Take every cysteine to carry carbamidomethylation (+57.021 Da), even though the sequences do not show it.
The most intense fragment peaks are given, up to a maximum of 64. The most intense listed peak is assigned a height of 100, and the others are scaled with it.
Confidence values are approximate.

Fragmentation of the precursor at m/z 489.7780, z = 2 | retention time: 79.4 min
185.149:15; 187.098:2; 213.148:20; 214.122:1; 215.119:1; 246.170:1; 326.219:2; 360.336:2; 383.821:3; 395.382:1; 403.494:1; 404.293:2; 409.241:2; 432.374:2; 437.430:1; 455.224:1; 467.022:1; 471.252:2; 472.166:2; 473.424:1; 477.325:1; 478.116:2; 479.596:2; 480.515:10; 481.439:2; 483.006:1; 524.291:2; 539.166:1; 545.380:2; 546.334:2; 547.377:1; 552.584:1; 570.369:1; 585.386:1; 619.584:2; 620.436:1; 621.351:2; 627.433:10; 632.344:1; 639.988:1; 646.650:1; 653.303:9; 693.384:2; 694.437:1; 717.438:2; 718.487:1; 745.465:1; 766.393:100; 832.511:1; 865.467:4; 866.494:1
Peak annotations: 409.241 [y3] | 524.291 [y4] | 653.303 [y5] | 766.393 [y6] | 865.467 [y7]
Proposed peptide: IVIEDYVK
P(correct): 0.99
Mods: none | Elemental formula: C46H75N9O14 | Monoisotopic mass: 977.5433 Da | Precursor mass error: -1.9 ppm | Bonds covered: 5 of 7 | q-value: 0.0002 | Neutral mass: 977.541 Da

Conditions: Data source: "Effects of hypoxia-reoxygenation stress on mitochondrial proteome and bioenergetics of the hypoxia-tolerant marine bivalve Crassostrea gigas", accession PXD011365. The specimen is from Magallana gigas. The sample: material: gill mitochondria; extract: phosphoprotein-enriched mitochondrial proteins. Digest: trypsin. Fragmented using CID.